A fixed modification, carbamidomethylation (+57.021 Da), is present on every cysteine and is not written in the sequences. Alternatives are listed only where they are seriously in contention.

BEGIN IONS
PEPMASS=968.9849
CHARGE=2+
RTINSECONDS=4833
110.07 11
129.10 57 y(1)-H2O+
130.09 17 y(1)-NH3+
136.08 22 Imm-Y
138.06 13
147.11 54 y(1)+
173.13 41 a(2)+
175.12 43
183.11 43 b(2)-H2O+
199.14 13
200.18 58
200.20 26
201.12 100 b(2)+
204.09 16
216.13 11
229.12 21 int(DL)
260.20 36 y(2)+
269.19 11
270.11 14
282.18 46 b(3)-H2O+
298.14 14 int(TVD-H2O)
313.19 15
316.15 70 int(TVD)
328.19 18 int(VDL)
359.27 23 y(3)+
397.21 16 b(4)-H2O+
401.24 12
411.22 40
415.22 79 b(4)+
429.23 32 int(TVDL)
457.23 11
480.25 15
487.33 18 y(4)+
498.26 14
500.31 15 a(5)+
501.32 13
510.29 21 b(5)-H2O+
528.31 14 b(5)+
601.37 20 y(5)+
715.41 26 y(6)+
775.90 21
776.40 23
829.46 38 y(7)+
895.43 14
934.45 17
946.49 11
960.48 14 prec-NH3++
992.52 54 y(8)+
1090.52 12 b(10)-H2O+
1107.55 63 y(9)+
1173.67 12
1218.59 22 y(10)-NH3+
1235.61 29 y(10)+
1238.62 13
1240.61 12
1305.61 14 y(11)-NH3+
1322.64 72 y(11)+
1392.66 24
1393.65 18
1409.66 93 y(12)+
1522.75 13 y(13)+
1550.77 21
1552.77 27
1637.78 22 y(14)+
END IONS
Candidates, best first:
1) VTVDLSSQDYNNNQVLK (near certain)
Modified residues: none
Calculated mass: 1935.9538 Da
Error: +0.8 ppm
Share of listed intensity explained: 70%
Backbone bonds with an ion: 15 of 16
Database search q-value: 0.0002
Protein: SEA domain-containing protein (GEV33_010996, A0A8J6H4Q5)
Location: 485-501
Organism: Tenebrio molitor
Observed mass: 1935.955 Da

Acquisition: Derived from Tenebrio molitor. The protease used was trypsin. MS2 spectra: HCD, acquired on Q Exactive HF.